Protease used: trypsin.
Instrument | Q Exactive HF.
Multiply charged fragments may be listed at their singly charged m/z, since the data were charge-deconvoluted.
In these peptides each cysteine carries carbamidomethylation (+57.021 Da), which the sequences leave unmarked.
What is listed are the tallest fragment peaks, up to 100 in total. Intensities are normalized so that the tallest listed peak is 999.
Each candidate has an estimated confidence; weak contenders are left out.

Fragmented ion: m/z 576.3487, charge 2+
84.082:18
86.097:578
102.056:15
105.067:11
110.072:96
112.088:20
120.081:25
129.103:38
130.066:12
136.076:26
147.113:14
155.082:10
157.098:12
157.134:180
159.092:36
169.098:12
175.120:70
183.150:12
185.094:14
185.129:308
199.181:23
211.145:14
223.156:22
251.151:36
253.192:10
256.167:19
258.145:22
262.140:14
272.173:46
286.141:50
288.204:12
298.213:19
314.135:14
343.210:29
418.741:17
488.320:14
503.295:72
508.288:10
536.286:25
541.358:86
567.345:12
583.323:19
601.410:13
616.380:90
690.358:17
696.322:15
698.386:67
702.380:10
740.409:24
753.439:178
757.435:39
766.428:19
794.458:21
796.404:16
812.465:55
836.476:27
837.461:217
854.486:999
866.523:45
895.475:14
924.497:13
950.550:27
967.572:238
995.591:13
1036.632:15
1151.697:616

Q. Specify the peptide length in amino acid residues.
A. The peptide has 10 residues.

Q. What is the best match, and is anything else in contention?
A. AIIPSELRPR - very likely

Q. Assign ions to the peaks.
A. 86.097 is imm L/I, 102.056 is imm E, 112.088 is imm R-NH3, 157.098 is int. PS-CO, 157.134 is a2, 175.120 is y1, 183.150 is int. IP-CO, 185.094 is int. PS, 185.129 is b2, 211.145 is int. IP, 272.173 is y2, 298.213 is b3, 314.135 is int. PSE, 418.741 is y7-H2O^2+, 541.358 is y4, 567.345 is parent-H2O^2+, 583.323 is int. PSELR, 740.409 is y6-NH3, 757.435 is y6, 836.476 is y7-H2O, 837.461 is y7-NH3, 854.486 is y7, 950.550 is y8-NH3, 967.572 is y8, 1151.697 is parent